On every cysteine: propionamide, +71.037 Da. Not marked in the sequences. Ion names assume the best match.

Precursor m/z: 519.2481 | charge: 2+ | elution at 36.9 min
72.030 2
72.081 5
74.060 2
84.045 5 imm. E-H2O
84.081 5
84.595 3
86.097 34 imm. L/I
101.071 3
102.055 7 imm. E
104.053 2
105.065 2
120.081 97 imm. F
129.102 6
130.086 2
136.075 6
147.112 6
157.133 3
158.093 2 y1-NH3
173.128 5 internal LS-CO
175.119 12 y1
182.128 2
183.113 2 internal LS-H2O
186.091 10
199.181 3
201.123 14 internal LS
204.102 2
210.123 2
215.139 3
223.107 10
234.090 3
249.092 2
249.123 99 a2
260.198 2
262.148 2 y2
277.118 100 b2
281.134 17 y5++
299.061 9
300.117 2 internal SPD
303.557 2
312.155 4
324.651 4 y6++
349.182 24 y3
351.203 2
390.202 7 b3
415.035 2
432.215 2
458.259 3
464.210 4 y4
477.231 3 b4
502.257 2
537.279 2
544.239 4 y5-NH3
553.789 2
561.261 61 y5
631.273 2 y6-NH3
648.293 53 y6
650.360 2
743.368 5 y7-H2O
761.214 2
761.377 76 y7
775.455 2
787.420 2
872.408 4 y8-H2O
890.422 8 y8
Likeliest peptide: FELSPDSSR (firm, 99%)
Molecular formula: C44H68N12O17
Precursor error: -0.9 ppm
Explained intensity: 84%
Cleavages seen: 8 of 8
Precursor neutral mass: 1036.482 Da
Order not fixed by the main ion series: none

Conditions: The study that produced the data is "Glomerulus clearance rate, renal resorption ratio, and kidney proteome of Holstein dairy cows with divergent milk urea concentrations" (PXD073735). Sample species: Bos taurus. The sample: strain: German Holstein; material: kidney cortex and medulla; medium: total mixed ration, 15% crude protein. The protease here was trypsin. Analysis was carried out on Q Exactive HF.